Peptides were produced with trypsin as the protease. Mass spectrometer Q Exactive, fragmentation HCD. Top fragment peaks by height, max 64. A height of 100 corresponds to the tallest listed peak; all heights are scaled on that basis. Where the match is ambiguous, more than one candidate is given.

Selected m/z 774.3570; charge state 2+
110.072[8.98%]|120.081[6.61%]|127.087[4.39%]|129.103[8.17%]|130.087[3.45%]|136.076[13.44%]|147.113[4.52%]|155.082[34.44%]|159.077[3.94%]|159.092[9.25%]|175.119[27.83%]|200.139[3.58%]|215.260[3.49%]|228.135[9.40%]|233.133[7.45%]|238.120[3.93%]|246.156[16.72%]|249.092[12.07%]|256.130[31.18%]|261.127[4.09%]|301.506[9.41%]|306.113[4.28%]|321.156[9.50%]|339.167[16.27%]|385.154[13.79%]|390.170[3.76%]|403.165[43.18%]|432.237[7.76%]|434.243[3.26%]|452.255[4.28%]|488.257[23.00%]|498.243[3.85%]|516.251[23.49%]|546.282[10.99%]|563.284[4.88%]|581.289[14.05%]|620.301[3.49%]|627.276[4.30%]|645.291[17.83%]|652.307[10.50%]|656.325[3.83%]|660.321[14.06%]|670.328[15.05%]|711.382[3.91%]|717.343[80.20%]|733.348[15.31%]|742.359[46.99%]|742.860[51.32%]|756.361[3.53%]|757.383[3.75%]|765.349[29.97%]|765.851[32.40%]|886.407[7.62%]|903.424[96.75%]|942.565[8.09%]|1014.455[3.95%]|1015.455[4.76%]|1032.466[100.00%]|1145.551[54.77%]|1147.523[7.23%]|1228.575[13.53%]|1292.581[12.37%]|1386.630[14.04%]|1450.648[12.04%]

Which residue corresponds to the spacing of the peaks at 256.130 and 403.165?
A residue mass of 147.035, that of methionine (M) with oxidation, matches the observed gap of 147.035.

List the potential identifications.
PGTM[Oxidation]IEWGNNWAR (secure)

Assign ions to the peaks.
127.087,a2
155.082,b2
159.077,internal GT
159.092,W immonium
175.119,y1
228.135,a3
233.133,internal M[Oxidation]I-CO
238.120,b3-H2O
246.156,y2
249.092,internal TM[Oxidation]
256.130,b3
261.127,internal M[Oxidation]I
306.113,internal GTM[Oxidation]
339.167,b4-CH4SO
385.154,b4-H2O
390.170,internal M[Oxidation]IE
403.165,b4
432.237,y3
488.257,a5
498.243,b5-H2O
516.251,b5
546.282,y4
627.276,b6-H2O
645.291,b6
660.321,y5
717.343,y6
742.359,precursor-CH4SO++
742.860,precursor-CH4SO++ iso1
765.349,precursor-H2O++
765.851,precursor-NH3++
903.424,y7
1014.455,y8-H2O
1015.455,y8-H2O iso1
1032.466,y8
1145.551,y9
1292.581,y10
1450.648,y12

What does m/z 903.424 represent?
m/z 903.424 is assigned as y7, that is, the last 7 residues (WGNNWAR), charge 1+.

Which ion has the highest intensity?
The ion at m/z 1032.466 is y8, corresponding to the last 8 residues (EWGNNWAR), charge 1+.